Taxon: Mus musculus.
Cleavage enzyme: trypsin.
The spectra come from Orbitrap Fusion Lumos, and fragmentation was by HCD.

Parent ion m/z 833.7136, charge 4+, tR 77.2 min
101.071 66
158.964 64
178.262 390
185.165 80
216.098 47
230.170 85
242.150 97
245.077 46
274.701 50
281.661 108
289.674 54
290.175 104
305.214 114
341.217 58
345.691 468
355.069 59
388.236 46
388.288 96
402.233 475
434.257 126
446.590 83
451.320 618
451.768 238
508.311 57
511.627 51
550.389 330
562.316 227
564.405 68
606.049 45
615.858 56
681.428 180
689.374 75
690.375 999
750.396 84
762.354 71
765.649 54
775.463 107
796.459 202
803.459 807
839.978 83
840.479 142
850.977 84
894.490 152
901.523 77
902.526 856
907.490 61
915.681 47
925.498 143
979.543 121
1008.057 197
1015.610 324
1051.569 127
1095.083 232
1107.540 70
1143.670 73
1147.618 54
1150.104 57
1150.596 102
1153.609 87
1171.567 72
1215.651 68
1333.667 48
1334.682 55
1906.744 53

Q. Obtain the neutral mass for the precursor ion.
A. 3330.825 Da, calculated as (m/z − 1.00728) × 4.

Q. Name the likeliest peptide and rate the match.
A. [TMTpro]-EQQIVIQSSGGLSK[TMTpro]DDIEN[Deamidated]MVK[TMTpro]
Assignment confidence: very strong, 99%

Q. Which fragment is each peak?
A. 451.32 = y1, 550.39 = y2, 681.43 = y3, 341.22 = y3 2+, 796.46 = y4, 925.50 = y5, 1153.61 = y7, 850.98 = y9 2+, 894.49 = y10 2+, 979.54 = y12 2+, 1008.06 = y13 2+, 1051.57 = y14 2+, 1095.08 = y15 2+, 1215.65 = y17 2+, 434.26 = b1, 562.32 = b2, 690.38 = b3, 803.46 = b4, 902.53 = b5, 1015.61 = b6, 1143.67 = b7, 907.49 = y5-H2O, 1150.10 = y16-H2O 2+, 1150.60 = y16-NH3 2+, 775.46 = a4, 216.10 = int. QS, 242.15 = int. QI, 245.08 = int. EN[Deamidated], 750.40 = int. SK[TMTpro]DD, 101.07 = immonium Q, 305.21 = tag ion

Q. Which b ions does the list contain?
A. b1, b2, b3, b4, b5, b6 and b7.

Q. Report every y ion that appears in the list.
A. y1, y2, y3, y4, y5, y7, y9, y10, y12, y13, y14, y15 and y17.

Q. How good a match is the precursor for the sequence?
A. Taking 833.7113 as the calculated m/z, the error equals +2.7 ppm.

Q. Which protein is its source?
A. Stress-70 protein, mitochondrial (Hspa9, P38647), residues 542 to 563.